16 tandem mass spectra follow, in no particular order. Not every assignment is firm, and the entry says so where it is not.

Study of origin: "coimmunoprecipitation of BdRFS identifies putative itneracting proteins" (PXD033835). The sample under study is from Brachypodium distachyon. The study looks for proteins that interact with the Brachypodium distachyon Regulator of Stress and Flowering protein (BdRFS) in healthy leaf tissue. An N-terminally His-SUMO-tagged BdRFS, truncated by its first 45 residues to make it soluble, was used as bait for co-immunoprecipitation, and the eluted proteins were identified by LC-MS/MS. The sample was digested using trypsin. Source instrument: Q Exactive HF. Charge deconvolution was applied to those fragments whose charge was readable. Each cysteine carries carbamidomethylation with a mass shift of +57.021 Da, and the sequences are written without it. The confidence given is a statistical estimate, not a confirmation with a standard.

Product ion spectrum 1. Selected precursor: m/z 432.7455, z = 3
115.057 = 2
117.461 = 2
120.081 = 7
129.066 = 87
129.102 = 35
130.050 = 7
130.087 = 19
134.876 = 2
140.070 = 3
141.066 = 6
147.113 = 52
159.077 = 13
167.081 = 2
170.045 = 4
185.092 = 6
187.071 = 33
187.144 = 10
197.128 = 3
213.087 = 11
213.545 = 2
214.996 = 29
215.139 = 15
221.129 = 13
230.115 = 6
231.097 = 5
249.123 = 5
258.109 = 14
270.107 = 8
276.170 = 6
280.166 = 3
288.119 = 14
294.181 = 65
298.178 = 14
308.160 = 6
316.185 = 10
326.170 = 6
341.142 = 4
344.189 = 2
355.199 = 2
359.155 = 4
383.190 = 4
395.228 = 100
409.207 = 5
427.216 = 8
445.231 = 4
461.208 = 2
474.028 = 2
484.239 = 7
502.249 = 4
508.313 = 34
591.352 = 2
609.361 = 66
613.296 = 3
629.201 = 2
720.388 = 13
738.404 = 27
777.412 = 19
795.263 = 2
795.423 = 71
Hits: not identified

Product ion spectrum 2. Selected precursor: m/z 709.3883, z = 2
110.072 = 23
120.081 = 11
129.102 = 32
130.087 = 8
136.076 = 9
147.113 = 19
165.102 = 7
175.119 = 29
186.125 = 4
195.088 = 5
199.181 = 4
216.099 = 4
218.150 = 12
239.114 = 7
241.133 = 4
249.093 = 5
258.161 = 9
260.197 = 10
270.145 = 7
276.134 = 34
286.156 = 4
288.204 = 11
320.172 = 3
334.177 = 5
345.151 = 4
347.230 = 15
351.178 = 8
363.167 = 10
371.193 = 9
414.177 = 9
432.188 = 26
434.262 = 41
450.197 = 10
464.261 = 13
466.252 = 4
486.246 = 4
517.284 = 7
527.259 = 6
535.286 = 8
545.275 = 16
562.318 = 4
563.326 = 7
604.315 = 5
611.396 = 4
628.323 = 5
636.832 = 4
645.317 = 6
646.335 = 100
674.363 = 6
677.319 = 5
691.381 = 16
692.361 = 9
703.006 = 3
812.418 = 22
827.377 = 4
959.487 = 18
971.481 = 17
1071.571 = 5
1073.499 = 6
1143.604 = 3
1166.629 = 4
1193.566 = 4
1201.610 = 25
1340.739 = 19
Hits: unidentified

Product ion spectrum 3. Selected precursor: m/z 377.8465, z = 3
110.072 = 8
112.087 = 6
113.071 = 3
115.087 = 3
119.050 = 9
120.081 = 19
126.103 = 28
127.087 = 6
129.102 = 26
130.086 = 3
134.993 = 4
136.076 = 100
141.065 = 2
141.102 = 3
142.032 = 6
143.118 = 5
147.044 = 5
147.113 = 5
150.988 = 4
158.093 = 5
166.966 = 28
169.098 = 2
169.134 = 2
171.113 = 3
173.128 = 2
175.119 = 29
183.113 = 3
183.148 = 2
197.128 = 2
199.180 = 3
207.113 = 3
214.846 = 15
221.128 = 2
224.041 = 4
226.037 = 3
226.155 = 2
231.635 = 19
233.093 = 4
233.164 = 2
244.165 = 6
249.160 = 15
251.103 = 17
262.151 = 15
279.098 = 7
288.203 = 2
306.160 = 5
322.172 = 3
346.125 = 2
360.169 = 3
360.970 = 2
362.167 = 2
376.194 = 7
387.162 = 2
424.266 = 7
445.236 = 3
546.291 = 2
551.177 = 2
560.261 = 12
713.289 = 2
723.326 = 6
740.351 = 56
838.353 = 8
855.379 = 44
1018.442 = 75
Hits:
#1 LYDYDRMR | 0.98
Peak labels: 112.087 (imm. R-NH3); 136.076 (imm. Y); 158.093 (y1-NH3+); 175.119 (y1+); 231.635 (y3++); 249.160 (a2+); 251.103 (internal-YD-CO); 279.098 (internal-YD); 306.160 (y2+); 362.167 (y5-NH3++); 445.236 (y3-NH3+); 560.261 (y4-NH3+); 723.326 (y5-NH3+); 740.351 (y5+); 838.353 (y6-NH3+); 855.379 (y6+); 1018.442 (y7+)

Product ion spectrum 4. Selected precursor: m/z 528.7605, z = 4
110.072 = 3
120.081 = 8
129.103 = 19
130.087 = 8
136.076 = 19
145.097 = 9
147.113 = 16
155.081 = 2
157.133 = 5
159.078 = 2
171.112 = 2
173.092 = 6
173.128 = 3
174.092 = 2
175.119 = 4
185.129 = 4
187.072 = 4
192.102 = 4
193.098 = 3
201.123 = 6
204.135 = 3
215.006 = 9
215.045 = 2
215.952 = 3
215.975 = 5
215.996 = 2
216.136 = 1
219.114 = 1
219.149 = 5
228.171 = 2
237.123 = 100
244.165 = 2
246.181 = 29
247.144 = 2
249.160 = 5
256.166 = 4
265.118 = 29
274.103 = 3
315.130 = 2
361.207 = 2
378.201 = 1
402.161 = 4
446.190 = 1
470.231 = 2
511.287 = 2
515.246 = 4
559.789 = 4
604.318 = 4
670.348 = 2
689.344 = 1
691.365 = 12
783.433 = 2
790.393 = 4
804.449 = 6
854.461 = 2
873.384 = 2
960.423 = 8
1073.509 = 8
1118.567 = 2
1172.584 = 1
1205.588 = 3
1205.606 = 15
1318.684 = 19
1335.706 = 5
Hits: no reliable match

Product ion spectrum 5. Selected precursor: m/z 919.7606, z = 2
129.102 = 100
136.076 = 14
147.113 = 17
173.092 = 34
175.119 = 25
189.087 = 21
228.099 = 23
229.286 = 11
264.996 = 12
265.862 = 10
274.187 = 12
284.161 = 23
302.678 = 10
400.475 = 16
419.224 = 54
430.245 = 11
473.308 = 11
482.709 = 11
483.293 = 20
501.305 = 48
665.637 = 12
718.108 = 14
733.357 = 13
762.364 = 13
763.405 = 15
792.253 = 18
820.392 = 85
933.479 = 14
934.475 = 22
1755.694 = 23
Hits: unidentified

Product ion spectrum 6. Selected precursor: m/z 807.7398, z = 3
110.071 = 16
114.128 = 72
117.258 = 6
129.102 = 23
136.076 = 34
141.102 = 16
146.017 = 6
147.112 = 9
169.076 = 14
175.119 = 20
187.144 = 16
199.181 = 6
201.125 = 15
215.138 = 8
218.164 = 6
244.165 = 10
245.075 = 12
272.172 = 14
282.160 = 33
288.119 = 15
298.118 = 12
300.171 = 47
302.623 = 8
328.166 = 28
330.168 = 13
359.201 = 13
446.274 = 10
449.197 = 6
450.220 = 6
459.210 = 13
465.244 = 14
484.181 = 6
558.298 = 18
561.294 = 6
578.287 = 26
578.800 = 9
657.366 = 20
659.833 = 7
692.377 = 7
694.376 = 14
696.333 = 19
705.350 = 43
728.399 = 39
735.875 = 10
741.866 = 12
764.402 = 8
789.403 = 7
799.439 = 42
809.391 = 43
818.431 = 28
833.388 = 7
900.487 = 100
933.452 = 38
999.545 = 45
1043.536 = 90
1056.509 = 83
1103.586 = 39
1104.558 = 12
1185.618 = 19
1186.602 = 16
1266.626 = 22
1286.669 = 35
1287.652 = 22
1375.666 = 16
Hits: no peptide assigned

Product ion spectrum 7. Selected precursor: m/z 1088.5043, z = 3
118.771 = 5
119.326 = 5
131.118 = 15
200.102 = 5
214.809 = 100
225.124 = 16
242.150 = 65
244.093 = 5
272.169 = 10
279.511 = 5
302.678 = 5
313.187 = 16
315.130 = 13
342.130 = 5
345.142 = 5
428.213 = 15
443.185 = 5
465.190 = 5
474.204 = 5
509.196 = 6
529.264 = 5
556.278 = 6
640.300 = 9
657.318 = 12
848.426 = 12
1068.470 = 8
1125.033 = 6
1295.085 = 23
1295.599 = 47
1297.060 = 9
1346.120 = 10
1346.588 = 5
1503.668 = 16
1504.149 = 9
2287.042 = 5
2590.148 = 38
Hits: not identified

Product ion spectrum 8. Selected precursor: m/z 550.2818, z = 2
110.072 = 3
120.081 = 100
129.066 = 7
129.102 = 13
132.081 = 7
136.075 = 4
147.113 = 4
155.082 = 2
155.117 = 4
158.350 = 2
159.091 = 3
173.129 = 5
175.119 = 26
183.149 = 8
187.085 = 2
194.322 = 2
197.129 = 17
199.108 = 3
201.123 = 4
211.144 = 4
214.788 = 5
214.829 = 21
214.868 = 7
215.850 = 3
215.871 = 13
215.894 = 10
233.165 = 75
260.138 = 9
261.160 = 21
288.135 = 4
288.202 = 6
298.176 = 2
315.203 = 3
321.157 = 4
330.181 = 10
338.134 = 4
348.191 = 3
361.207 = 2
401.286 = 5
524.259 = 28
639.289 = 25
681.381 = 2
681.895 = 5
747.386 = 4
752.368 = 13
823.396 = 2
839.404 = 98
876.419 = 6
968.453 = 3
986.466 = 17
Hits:
#1 LFSIDWYR | 0.95
Peak labels: 120.081 (imm. F); 136.075 (imm. Y); 159.091 (imm. W); 173.129 (internal-SI-CO); 175.119 (y1+); 201.123 (internal-SI); 233.165 (a2+); 261.160 (b2+); 321.157 (y2-NH3+); 330.181 (b3-H2O+); 348.191 (b3+); 524.259 (y3+); 639.289 (y4+); 752.368 (y5+); 839.404 (y6+); 968.453 (y7-H2O+); 986.466 (y7+)

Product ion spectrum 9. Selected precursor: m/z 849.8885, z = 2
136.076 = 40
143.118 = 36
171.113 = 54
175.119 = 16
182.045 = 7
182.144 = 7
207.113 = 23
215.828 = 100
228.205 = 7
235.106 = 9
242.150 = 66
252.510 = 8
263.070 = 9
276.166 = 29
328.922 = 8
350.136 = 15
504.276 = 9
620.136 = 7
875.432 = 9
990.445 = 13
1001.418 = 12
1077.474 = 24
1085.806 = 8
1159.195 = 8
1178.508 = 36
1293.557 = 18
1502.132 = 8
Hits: unknown

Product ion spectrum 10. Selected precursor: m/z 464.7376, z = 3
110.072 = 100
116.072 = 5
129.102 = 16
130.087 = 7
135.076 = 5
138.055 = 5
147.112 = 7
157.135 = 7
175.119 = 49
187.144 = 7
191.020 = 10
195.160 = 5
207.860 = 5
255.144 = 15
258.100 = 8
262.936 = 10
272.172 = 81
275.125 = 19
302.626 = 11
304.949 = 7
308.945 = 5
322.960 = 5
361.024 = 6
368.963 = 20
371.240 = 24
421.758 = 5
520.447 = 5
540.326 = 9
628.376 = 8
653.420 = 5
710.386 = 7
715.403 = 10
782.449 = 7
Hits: unknown

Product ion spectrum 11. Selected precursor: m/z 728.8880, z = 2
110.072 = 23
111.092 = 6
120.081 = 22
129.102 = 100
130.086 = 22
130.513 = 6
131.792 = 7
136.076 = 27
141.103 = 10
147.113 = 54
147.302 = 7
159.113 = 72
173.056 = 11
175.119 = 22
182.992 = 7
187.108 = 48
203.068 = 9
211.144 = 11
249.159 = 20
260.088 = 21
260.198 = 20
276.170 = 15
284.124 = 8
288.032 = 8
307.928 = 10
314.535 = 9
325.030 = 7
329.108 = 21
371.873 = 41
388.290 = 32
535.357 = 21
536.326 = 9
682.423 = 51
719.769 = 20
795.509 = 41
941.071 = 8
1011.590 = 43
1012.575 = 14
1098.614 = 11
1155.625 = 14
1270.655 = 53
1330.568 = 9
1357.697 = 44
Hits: unknown

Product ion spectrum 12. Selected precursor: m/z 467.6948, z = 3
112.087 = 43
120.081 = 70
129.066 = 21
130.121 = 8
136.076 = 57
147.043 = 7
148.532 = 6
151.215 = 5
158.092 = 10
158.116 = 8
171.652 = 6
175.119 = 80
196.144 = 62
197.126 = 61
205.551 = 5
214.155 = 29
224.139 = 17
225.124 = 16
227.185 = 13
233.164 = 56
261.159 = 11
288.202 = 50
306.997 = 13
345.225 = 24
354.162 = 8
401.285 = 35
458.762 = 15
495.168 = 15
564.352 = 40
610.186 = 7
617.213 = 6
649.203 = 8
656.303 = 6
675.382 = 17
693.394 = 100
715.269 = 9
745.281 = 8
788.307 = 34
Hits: not identified

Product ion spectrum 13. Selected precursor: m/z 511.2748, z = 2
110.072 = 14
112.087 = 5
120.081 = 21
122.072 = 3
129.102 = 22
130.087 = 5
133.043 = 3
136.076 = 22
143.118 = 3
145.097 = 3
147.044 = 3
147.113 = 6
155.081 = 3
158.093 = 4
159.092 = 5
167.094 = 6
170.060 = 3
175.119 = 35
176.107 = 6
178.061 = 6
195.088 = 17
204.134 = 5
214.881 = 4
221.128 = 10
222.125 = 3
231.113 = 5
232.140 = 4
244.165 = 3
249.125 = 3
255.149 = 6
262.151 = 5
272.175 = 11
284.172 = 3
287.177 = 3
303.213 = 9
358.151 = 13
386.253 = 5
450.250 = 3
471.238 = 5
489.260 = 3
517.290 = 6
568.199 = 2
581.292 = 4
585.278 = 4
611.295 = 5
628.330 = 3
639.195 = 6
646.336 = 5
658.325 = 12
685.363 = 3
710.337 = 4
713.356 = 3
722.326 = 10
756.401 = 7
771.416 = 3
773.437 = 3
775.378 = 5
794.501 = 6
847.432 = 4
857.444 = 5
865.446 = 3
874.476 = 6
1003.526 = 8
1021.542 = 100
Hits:
#1 FTAEELRR | 0.60
Peak labels: 112.087 (imm. R-NH3); 120.081 (imm. F); 158.093 (y1-NH3+); 175.119 (y1+); 221.128 (a2+); 231.113 (b2-H2O+); 249.125 (b2+); 287.177 (y4++); 685.363 (y5-NH3+); 756.401 (y6-NH3+); 847.432 (b7+); 857.444 (y7-NH3+); 874.476 (y7+); 1021.542 (prec+)

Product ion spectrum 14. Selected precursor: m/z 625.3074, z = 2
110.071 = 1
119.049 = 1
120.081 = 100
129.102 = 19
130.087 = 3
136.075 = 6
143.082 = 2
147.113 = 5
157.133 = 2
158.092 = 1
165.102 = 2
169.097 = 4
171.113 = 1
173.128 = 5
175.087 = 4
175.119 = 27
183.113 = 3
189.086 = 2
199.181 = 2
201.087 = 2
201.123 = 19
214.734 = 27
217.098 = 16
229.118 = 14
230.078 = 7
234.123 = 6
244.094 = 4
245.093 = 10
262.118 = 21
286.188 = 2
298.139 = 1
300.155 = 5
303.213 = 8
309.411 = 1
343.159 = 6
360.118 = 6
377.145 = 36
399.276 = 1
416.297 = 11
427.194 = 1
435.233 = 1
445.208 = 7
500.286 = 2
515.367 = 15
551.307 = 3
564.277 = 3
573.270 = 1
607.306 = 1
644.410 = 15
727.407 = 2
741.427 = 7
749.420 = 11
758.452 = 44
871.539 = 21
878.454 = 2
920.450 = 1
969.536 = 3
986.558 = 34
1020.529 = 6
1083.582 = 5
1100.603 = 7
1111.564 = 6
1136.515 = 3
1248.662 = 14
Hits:
#1 ISEENLELM[Oxidation]R | 0.70
Peak labels: 158.092 (y1-NH3+); 173.128 (a2+); 175.119 (y1+); 183.113 (b2-H2O+); 201.123 (b2+); 435.233 (y3+); 564.277 (y4+); 727.407 (y6-CH4SO+); 920.450 (y7+); 1136.515 (y9+)

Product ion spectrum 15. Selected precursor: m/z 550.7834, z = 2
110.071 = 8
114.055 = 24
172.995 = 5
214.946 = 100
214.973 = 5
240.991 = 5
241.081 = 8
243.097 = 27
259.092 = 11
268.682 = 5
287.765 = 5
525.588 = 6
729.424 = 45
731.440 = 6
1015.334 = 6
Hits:
#1 [Acetyl]-AEEPATQGKK | 0.70
Peak labels: 114.055 (b1+); 243.097 (b2+); 729.424 (y7+)

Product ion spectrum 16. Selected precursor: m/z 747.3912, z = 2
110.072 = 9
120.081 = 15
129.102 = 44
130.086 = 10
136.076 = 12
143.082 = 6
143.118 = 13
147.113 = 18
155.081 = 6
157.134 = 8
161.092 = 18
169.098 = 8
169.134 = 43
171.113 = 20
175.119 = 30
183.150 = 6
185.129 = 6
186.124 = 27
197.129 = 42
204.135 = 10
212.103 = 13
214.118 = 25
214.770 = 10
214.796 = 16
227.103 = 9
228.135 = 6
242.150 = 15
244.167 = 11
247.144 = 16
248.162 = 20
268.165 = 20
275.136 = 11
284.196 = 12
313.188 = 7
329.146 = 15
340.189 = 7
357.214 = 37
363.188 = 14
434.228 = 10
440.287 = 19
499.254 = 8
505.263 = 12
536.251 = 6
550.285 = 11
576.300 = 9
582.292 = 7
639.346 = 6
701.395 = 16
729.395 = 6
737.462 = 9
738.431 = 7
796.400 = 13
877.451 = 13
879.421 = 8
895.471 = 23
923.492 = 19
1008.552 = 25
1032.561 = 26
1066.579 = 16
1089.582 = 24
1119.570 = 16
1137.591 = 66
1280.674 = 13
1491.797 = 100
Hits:
#1 NVGSNVNAVYTISR | 0.55
Peak labels: 136.076 (imm. Y); 175.119 (y1+); 186.124 (a2+); 214.118 (b2+); 639.346 (y5+); 923.492 (y8+); 1119.570 (y10-NH3+)